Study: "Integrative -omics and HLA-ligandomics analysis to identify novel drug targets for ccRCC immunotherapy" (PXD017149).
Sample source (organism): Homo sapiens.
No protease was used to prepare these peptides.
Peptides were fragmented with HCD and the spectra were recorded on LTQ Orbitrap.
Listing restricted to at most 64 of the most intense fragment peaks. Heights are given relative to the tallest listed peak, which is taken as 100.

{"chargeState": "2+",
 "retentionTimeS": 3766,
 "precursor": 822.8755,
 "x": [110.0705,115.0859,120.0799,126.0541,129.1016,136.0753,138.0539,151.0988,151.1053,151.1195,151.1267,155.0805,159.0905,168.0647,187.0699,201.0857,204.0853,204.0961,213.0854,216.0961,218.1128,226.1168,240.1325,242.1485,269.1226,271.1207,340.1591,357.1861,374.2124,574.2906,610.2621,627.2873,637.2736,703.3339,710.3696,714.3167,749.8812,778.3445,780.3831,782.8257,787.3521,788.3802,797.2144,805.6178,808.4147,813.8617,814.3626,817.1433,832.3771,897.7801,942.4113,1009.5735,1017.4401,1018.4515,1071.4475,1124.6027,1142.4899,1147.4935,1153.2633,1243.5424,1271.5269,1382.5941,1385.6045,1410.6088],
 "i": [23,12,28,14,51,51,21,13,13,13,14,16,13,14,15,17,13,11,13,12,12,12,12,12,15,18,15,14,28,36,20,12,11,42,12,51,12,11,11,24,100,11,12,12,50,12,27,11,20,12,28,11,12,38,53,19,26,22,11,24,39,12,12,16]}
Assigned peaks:
- 159.0905: imm. W
- 201.0857: y2-NH3
- 218.1128: y2
- 357.1861: y3-NH3
- 374.2124: y3
- 574.2906: y5
- 610.2621: b5-NH3
- 627.2873: b5
- 703.3339: y6
- 714.3167: b11^2+
- 778.3445: b12^2+
- 813.8617: precursor-H2O^2+
- 814.3626: precursor-NH3^2+
- 832.3771: y7
- 942.4113: b7
- 1018.4515: y8
- 1071.4475: b8
- 1142.4899: b9
- 1147.4935: y9
- 1271.5269: b10
- 1410.6088: b11-NH3
Suggested sequence: [Gln->pyro-Glu]-QVMREWEEAERQA
Match probability: 99%
Alternative assignments: n/a
Elemental formula: C69H105N21O24S; Calculated monoisotopic mass: 1643.7362 Da; Precursor mass error: +0.1 ppm; Backbone bonds with an ion: 9 of 12; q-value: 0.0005; Species: Homo sapiens; Stretches of unproven order: Q1-R4